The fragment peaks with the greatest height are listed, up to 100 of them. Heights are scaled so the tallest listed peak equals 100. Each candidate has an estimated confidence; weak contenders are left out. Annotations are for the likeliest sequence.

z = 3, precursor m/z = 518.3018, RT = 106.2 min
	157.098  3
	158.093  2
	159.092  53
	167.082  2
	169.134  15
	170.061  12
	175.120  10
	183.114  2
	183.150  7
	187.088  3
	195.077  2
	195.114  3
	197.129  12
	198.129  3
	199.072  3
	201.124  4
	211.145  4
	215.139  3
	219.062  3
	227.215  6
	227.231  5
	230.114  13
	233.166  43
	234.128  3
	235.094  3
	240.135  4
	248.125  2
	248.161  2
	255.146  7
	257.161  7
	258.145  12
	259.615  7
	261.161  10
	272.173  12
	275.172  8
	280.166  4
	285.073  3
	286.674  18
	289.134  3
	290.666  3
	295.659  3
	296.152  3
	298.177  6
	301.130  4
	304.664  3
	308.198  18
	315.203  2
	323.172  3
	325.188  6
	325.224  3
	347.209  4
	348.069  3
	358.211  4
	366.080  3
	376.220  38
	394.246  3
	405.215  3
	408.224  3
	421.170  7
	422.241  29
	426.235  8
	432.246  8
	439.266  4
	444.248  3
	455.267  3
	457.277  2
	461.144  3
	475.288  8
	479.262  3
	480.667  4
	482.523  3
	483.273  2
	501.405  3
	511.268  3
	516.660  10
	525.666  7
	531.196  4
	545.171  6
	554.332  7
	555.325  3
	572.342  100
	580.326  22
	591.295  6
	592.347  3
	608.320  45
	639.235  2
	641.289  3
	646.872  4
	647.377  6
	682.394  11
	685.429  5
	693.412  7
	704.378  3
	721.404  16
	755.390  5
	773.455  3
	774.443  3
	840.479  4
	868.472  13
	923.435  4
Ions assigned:
275.172: y2 +QK
376.220: y3 +T
475.288: y4 +V
572.342: y5 +P
286.674: y5 2+
685.429: y6 +I
646.872: y11 2+
261.161: b2 +FL
358.211: b3 +P
455.267: b4 +P
682.394: b6 +IN
868.472: b7 +W
257.161: y2-H2O
258.145: y2-NH3
457.277: y4-H2O
554.332: y5-H2O
233.166: a2
840.479: a7
169.134: internal-PV-CO
183.114: internal-VT-H2O
183.150: internal-LP-CO
195.114: internal-PP
197.129: internal-PV
201.124: internal-VT
211.145: internal-LP
230.114: internal-TQ
280.166: internal-PVT-H2O
298.177: internal-PVT
301.130: internal-NW
308.198: internal-LPP
325.188: internal-PIN
422.241: internal-PPIN
426.235: internal-PVTQ
511.268: internal-PINW
608.320: internal-PPINW
721.404: internal-PPINWI
159.092: immonium W
647.377: y11 2+ iso1
Peptide candidates:
* FLPPINWIPVTQK, 99%
Error: +1.4 ppm; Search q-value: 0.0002; Protein's organism: Danio rerio

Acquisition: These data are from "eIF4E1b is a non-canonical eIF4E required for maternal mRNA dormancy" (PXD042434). organism=Danio rerio. The protein sample was treated with trypsin for digestion. The method of fragmentation was HCD.